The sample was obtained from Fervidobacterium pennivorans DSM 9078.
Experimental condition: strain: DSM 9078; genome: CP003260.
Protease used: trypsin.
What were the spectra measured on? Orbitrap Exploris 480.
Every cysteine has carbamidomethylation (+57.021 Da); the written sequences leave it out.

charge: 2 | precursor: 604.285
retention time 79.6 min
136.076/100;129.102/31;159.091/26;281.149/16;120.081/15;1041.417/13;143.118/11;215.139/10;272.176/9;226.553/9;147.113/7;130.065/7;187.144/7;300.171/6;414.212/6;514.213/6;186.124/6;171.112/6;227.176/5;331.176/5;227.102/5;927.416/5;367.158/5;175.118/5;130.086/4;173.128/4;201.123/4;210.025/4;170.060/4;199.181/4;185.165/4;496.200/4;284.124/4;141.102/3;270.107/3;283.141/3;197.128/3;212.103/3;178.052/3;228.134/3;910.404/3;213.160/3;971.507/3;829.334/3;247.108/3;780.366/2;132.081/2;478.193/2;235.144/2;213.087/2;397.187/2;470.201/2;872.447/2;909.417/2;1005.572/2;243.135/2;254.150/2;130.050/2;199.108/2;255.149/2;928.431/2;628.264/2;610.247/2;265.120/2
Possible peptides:
* WLNPEGTEYV	long shot, 35%
Measured neutral mass: 1206.555 Da
Peaks accounted for:
mz,ion
136.076,immonium Y
159.091,immonium W
281.149,y2
272.176,a2
300.171,b2
414.212,b3
514.213,int PEGTE
227.102,int PE
927.416,b8
284.124,int PEG
212.103,int NP
228.134,int LN
910.404,b8-NH3
780.366,b7-H2O
397.187,b3-NH3
909.417,b8-H2O
199.108,int PE-CO